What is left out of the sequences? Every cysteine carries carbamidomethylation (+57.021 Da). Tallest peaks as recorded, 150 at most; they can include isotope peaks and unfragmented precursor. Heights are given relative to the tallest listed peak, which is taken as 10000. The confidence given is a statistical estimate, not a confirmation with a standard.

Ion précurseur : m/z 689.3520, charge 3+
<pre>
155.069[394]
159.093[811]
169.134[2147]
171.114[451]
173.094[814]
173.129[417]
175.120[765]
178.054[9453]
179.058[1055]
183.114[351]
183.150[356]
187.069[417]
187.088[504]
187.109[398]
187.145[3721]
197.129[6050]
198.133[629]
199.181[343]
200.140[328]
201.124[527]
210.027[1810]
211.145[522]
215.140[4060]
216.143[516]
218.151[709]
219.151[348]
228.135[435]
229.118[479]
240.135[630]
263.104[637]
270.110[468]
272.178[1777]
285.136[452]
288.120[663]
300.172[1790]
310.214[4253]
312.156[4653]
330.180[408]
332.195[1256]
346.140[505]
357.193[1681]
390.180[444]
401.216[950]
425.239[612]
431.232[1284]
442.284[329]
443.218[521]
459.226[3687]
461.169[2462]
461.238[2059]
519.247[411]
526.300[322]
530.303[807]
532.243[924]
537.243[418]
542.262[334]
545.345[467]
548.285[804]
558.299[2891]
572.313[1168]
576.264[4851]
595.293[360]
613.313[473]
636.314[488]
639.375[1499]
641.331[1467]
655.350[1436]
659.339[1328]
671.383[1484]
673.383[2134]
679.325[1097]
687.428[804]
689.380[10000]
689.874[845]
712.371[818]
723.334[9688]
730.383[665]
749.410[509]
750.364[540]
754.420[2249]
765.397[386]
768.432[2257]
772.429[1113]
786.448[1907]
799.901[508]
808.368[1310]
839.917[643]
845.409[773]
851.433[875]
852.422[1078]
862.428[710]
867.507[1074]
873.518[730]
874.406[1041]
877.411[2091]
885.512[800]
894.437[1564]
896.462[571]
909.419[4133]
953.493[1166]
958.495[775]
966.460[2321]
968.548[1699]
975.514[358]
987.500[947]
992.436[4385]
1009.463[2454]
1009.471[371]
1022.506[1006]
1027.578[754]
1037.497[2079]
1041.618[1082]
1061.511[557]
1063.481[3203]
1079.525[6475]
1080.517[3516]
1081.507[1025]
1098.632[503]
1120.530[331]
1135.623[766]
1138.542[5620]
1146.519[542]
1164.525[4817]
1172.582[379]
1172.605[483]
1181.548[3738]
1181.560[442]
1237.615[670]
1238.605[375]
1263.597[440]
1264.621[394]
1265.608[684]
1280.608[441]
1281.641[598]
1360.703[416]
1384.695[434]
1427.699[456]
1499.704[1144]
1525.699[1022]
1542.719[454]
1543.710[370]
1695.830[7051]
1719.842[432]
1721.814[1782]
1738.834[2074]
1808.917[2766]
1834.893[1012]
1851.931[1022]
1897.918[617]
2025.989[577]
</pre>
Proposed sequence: unassigned

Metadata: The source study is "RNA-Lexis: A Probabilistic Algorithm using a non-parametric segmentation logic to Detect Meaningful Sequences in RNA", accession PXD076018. Sampled organism(s): Homo sapiens. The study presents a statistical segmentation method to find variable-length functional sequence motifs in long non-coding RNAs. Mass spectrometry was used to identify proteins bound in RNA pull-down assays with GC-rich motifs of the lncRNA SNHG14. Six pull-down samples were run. Protease: trypsin. Measurements were performed with Orbitrap Exploris 480 as the instrument. The software merged each recognised isotope cluster into one peak at charge 1.